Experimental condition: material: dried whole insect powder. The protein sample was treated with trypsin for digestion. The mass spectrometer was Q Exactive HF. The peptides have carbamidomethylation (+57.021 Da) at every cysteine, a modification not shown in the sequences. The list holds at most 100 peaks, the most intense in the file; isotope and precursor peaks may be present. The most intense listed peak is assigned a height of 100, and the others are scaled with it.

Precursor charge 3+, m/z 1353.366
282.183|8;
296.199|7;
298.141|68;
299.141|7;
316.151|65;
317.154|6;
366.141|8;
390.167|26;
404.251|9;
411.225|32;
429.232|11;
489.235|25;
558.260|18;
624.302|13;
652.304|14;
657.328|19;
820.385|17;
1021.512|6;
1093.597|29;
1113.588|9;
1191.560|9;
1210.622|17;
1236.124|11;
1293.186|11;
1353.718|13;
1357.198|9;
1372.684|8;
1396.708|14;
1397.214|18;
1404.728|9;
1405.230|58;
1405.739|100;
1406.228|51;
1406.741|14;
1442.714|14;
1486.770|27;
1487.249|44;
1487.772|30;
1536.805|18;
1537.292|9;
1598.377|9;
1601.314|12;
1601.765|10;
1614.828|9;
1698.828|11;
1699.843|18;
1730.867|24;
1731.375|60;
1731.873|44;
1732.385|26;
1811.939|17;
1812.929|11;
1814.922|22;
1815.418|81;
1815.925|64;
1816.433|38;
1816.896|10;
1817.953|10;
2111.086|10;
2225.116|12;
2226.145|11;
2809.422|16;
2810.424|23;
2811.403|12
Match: DVTLPAPYEVYPQLFVNAEVIQQAYDAYLRGEVGTK picked at isotope +1 (30%); else DVTLPAPYEVYPQ[Deamidated]LFVNAEVIQQAYDAYLRGEVGTK (20%); else DVTLPAPYEVYPQLFVN[Deamidated]AEVIQQAYDAYLRGEVGTK (10%); else other (40%)
Assigned peaks, taking the likeliest candidate: {"404.251": "y4", "1093.597": "y10", "1442.714": "y13", "1698.828": "y15", "1811.939": "y16", "2111.086": "y19", "2225.116": "y20", "1236.124": "y22²⁺", "2809.422": "y25", "1405.230": "y25²⁺", "1486.770": "y26²⁺", "1730.867": "y30²⁺", "1814.922": "y32²⁺", "316.151": "b3", "429.232": "b4", "1396.708": "y25-NH3²⁺", "298.141": "b3-H2O", "411.225": "b4-H2O", "282.183": "LPA internal", "390.167": "PYE internal", "489.235": "PYEV internal", "657.328": "PAPYEV internal", "299.141": "b3-H2O iso1", "317.154": "b3 iso1", "1397.214": "y25-NH3²⁺ iso1", "1405.739": "y25²⁺ iso1", "1699.843": "y15 iso1", "1731.375": "y30²⁺ iso1", "1731.873": "y30²⁺ iso2", "1732.385": "y30²⁺ iso3", "1812.929": "y16 iso1", "1815.418": "y32²⁺ iso1", "1815.925": "y32²⁺ iso2", "1816.433": "y32²⁺ iso3", "2810.424": "y25 iso1"}